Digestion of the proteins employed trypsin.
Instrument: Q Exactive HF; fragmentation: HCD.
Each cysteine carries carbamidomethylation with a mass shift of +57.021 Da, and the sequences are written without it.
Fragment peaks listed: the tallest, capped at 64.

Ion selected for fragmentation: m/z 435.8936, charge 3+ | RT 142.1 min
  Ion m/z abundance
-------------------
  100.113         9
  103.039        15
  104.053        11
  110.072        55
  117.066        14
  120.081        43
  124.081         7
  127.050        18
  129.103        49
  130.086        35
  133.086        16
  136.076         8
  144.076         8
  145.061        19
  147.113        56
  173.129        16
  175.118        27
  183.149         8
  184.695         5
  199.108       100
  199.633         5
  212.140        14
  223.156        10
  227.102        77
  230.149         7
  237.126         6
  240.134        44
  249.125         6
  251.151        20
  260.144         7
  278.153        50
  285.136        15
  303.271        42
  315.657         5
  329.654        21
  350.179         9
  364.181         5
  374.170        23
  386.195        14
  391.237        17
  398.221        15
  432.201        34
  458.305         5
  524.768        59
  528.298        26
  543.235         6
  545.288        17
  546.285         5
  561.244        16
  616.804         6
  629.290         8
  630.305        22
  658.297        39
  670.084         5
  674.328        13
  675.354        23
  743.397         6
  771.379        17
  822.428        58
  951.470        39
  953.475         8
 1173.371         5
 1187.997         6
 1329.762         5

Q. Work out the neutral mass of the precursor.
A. From (m/z − 1.00728) × 3 we get 1304.659 Da.

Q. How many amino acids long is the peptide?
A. Peptide length = 11 residues.

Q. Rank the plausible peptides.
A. GSIPEFFHIMK - 99%

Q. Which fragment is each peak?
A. 147.113 (y1), 278.153 (y2), 391.237 (y3), 528.298 (y4), 822.428 (y6), 951.470 (y7), 524.768 (y8^2), 350.179 (y8^3), 145.061 (b2), 129.103 (y1-18), 130.086 (y1-17), 260.144 (y2-18), 127.050 (b2-18), 240.134 (b3-18), 117.066 (a2), 230.149 (a3), 199.108 (int(PE-28)), 223.156 (int(HI-28)), 227.102 (int(PE)), 251.151 (int(HI)), 285.136 (int(FH)), 374.170 (int(PEF)), 398.221 (int(FHI)), 432.201 (int(FFH)), 545.288 (int(FFHI)), 561.244 (int(EFFH)), 658.297 (int(PEFFH)), 771.379 (int(PEFFHI)), 104.053 (imm M), 110.072 (imm H), 120.081 (imm F)